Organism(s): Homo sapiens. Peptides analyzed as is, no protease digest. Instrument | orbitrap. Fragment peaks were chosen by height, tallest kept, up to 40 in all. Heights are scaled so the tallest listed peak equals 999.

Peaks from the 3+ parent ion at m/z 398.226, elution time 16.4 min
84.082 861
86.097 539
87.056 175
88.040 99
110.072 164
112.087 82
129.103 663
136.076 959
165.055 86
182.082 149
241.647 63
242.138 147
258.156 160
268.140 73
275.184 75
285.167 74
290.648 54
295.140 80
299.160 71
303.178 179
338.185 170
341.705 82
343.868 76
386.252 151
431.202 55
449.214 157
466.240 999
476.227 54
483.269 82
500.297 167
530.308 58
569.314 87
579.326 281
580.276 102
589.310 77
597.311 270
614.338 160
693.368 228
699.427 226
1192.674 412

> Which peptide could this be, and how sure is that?
RTKNNIQRY
Posterior probability: 0.99

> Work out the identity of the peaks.
182.082 is y1, 338.185 is y2, 466.240 is y3, 579.326 is y4, 693.368 is y5, 258.156 is b2, 386.252 is b3, 500.297 is b4, 614.338 is b5, 449.214 is y3-NH3, 483.269 is b4-NH3, 241.647 is b4-H2O^2, 242.138 is b4-NH3^2, 597.311 is b5-NH3, 299.160 is b5-NH3^2, 285.167 is internal-QR, 84.082 is Imm-K-NH3, 86.097 is Imm-L/I, 87.056 is Imm-N, 112.087 is Imm-R-NH3, 136.076 is Imm-Y

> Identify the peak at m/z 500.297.
Assignment for m/z 500.297: b4, i.e. the first 4 residues (RTKN), charge 1+.

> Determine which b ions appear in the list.
b2, b3, b4 and b5.

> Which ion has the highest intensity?
The ion y3 accounts for m/z 466.240: the last 3 residues (QRY), charge 1+.